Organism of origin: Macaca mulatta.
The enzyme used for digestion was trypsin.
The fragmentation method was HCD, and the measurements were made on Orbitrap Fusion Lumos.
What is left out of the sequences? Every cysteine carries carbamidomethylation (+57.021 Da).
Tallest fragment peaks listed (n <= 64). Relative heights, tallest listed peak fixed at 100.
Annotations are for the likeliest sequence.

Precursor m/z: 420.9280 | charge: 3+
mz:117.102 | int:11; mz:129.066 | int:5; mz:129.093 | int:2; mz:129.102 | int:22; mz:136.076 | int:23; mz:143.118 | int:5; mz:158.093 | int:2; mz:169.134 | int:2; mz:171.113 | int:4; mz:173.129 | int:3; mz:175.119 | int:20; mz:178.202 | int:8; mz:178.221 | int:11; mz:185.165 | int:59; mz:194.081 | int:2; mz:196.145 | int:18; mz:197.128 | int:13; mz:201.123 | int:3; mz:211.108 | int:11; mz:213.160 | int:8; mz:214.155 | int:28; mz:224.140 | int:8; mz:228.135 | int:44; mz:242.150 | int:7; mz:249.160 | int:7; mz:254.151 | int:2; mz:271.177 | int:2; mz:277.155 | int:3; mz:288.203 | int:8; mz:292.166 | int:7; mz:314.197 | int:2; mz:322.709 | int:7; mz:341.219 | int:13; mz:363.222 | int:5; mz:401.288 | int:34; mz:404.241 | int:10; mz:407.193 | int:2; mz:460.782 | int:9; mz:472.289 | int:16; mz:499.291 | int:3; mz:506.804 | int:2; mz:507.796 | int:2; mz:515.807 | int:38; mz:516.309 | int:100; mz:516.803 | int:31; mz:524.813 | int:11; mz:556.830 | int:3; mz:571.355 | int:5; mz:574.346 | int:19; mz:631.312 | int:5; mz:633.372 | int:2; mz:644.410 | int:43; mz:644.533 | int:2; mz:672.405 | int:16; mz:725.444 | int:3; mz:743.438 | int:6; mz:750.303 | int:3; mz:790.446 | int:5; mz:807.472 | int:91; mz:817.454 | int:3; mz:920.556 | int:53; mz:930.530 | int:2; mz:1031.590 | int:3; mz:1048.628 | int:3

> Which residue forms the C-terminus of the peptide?
R = arginine.

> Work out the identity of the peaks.
175.119 y1, 288.203 y2, 401.288 y3, 644.410 y5, 322.709 y5²⁺, 807.472 y6, 404.241 y6²⁺, 920.556 y7, 460.782 y7²⁺, 524.813 y8²⁺, 574.346 y9²⁺, 213.160 b2, 341.219 b3, 158.093 y1-NH3, 271.177 y2-NH3, 499.291 y4-NH3, 314.197 y5-NH3²⁺, 790.446 y6-NH3, 1031.590 y8-NH3, 515.807 y8-H2O²⁺, 185.165 a2, 214.155 int(QI-CO), 228.135 int(VQ), 242.150 int(QI), 249.160 int(IY-CO), 277.155 int(IY), 292.166 int(YK), 407.193 int(YKD), 136.076 Imm-Y

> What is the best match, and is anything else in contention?
#1 IVQIYKDLLR	0.99
Likely also present: VATVSLPR (2+, m/z 421.76): 171.113 b2, 472.289 y4, 571.355 y5, 672.405 y6, 743.438 y7